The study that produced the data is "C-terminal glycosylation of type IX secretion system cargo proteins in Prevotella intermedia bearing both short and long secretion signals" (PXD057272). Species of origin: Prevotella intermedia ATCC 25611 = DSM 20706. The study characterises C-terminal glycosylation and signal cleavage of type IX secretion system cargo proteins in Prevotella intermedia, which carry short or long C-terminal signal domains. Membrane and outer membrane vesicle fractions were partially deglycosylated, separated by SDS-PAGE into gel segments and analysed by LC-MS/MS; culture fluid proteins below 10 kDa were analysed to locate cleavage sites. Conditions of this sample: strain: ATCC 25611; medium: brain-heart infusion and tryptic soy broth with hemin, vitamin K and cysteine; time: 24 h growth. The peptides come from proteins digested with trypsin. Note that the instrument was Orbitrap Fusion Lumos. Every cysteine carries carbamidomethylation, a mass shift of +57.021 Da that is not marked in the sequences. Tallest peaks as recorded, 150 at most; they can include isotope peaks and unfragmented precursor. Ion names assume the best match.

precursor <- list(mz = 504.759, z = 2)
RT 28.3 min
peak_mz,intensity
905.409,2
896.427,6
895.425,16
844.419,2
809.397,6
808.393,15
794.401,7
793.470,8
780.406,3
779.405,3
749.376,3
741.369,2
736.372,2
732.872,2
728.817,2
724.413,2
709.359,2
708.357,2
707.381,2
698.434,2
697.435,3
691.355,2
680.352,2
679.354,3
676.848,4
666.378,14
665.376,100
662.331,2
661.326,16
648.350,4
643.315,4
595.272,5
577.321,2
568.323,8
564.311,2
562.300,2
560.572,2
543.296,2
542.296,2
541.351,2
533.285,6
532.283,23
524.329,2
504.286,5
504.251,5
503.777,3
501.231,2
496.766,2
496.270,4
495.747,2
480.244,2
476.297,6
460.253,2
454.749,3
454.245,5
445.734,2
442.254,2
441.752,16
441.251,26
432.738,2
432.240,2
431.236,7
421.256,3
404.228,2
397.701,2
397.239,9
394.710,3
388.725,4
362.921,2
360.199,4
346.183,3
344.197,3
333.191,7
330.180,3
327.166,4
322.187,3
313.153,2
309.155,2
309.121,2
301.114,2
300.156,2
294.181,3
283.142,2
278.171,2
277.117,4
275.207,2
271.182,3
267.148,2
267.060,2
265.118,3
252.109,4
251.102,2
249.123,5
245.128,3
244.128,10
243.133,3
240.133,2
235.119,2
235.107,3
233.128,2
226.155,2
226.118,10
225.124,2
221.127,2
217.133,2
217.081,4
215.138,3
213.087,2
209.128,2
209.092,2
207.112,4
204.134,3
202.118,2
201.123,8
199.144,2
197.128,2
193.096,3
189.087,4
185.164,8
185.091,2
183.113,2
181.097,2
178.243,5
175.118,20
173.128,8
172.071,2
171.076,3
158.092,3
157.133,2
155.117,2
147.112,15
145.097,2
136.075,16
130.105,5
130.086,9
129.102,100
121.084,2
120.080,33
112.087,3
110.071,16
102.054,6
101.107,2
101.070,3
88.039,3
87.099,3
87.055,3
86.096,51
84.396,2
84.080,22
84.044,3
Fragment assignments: 175.118 (y1 +R), 360.199 (y3 +AN), 431.236 (y4 +A), 532.283 (y5 +T), 661.326 (y6 +E), 808.393 (y7 +F), 895.425 (y8 +S), 201.123 (b2 +LS), 158.092 (y1-NH3), 643.315 (y6-H2O), 183.113 (b2-H2O), 330.180 (b3-H2O), 173.128 (a2), 226.118 (TAA-H2O internal), 244.128 (TAA internal), 84.044 (Imm-E-H2O), 86.096 (Imm-L/I), 87.055 (Imm-N), 102.054 (Imm-E), 112.087 (Imm-R-NH3), 120.080 (Imm-F), 87.099 (Imm-L/I iso1), 121.084 (Imm-F iso1), 432.240 (y4 iso1), 533.285 (y5 iso1), 662.331 (y6 iso1), 809.397 (y7 iso1), 896.427 (y8 iso1)
Plausible peptides:
#1 LSFETAANR (confidence 0.99)
Mods: none
Elemental formula: C43H69N13O15
Calculated monoisotopic mass: 1007.5036 Da
Matched intensity: 29%
Backbone bonds with an ion: 7 of 8
Taxon: Prevotella intermedia
Residues the ladder does not order: A7-N8
Likely also present: TDKPFVFR, 2+, precursor 505.28. Ions: 217.081 (b2), 322.187 (y2), 421.256 (y3), 568.323 (y4), 665.376 (y5), 793.470 (y6)